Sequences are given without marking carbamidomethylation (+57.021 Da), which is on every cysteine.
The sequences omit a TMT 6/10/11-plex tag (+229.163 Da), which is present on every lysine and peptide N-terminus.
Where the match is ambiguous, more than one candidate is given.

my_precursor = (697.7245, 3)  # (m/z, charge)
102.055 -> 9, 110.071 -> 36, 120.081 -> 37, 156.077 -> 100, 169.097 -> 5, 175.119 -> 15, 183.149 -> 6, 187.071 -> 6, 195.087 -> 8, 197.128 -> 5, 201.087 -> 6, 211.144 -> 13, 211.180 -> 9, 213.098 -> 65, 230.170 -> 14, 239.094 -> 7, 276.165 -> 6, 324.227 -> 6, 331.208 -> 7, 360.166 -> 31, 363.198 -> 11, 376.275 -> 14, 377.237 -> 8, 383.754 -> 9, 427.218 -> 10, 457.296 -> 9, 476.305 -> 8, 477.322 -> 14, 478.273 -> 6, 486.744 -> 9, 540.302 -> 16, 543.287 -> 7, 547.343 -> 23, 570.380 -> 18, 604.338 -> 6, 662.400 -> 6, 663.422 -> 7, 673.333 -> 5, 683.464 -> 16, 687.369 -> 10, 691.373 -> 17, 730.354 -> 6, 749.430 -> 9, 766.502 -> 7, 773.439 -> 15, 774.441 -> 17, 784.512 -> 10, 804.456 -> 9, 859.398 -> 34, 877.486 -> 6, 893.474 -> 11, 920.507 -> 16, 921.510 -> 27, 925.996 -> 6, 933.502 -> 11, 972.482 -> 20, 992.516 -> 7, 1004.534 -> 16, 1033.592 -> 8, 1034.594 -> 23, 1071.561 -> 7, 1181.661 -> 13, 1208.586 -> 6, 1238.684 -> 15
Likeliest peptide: NLLITVSEDQSALFGVR 0.99
Modifications: only the fixed ones; Monoisotopic mass: 2090.1575 Da; Mass error: -2.8 ppm; Organism: Oceanidesulfovibrio marinus; Measured neutral mass: 2090.152 Da; Residues whose order the peaks leave open: N1-L2, S7-E8, A12-L13, G15-V16
Labelled peaks:
102.055 -> 9 = imm(E), 110.071 -> 36 = ?, 120.081 -> 37 = imm(F), 156.077 -> 100 = ?, 169.097 -> 5 = ?, 175.119 -> 15 = y1, 183.149 -> 6 = ?, 187.071 -> 6 = ?, 195.087 -> 8 = ?, 197.128 -> 5 = ?, 201.087 -> 6 = ?, 211.144 -> 13 = ?, 211.180 -> 9 = ?, 213.098 -> 65 = ?, 230.170 -> 14 = whole tag, 239.094 -> 7 = ?, 276.165 -> 6 = ?, 324.227 -> 6 = ?, 331.208 -> 7 = y3, 360.166 -> 31 = ?, 363.198 -> 11 = ?, 376.275 -> 14 = ?, 377.237 -> 8 = ?, 383.754 -> 9 = ?, 427.218 -> 10 = ?, 457.296 -> 9 = b2, 476.305 -> 8 = ?, 477.322 -> 14 = ?, 478.273 -> 6 = y4, 486.744 -> 9 = ?, 540.302 -> 16 = ?, 543.287 -> 7 = ?, 547.343 -> 23 = ?, 570.380 -> 18 = b3, 604.338 -> 6 = ?, 662.400 -> 6 = y6, 663.422 -> 7 = ?, 673.333 -> 5 = ?, 683.464 -> 16 = b4, 687.369 -> 10 = ?, 691.373 -> 17 = ?, 730.354 -> 6 = ?, 749.430 -> 9 = y7, 766.502 -> 7 = b5-H2O, 773.439 -> 15 = ?, 774.441 -> 17 = ?, 784.512 -> 10 = b5, 804.456 -> 9 = ?, 859.398 -> 34 = ?, 877.486 -> 6 = y8, 893.474 -> 11 = ?, 920.507 -> 16 = ?, 921.510 -> 27 = ?, 925.996 -> 6 = ?, 933.502 -> 11 = ?, 972.482 -> 20 = ?, 992.516 -> 7 = y9, 1004.534 -> 16 = ?, 1033.592 -> 8 = ?, 1034.594 -> 23 = ?, 1071.561 -> 7 = ?, 1181.661 -> 13 = ?, 1208.586 -> 6 = y11, 1238.684 -> 15 = ?
Looks chimeric with: AGEDAGELIAELSQISTR (3+), giving y2 276.165, y3 363.198, y5 604.338, b5 673.333, y6 691.373, b6 730.354, y7 804.456, b7 859.398, y8 933.502, b8 972.482, y9 1004.534

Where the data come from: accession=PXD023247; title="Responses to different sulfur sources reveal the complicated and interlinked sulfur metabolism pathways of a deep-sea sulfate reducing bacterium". The analysed material came from Oceanidesulfovibrio marinus. Experimental condition: run type: fraction series; strain: CS1; material: cells. Proteins were subjected to digestion with trypsin. Peptides were fragmented with HCD and the spectra were recorded on Q Exactive Plus.